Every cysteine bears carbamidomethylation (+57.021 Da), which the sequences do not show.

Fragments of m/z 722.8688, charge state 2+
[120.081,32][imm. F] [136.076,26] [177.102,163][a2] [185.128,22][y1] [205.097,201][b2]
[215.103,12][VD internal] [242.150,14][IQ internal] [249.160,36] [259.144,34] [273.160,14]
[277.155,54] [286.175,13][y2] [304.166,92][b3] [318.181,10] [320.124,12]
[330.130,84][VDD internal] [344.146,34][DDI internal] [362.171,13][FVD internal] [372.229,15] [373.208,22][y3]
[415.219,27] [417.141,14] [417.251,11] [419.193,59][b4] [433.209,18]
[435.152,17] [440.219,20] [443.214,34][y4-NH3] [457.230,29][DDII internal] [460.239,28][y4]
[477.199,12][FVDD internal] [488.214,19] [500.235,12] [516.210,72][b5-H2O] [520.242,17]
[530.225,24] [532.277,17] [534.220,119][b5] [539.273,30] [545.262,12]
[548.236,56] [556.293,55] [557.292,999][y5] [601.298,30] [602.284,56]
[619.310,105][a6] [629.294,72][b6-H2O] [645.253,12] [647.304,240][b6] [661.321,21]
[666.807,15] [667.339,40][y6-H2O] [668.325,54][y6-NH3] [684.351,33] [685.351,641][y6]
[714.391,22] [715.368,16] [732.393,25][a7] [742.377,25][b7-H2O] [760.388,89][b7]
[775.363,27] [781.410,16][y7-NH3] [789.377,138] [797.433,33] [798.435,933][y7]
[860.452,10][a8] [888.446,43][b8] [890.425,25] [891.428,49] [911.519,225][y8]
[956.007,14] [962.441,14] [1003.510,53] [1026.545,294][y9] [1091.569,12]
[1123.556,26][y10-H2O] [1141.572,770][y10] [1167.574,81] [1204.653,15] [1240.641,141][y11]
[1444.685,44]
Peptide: GFVDDIIQPSSTR(+10.01)
Estimated probability: 0.99
Alternative assignments: none
Modifications: a heavy SILAC label on R13
Precursor error: -0.2 ppm
Intensity explained: 82%
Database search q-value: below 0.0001
Source protein: Propionyl-CoA carboxylase beta chain, mitochondrial (PCCB, P05166)
Neutral mass: 1443.723 Da

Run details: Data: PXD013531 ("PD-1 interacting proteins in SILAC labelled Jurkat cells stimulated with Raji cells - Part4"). Sample origin: Homo sapiens. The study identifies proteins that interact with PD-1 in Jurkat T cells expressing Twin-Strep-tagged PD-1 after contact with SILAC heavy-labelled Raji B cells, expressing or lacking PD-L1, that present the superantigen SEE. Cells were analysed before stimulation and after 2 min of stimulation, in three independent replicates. Sample conditions: strain: Jurkat T cells with heavy-labelled Raji B cells; material: PD-1-OST affinity-purified complexes from cell lysate; extract: Strep-Tactin affinity purification. Proteins were cut into peptides with trypsin. Data acquired on Orbitrap Fusion Lumos. The software merged each recognised isotope cluster into one peak at charge 1.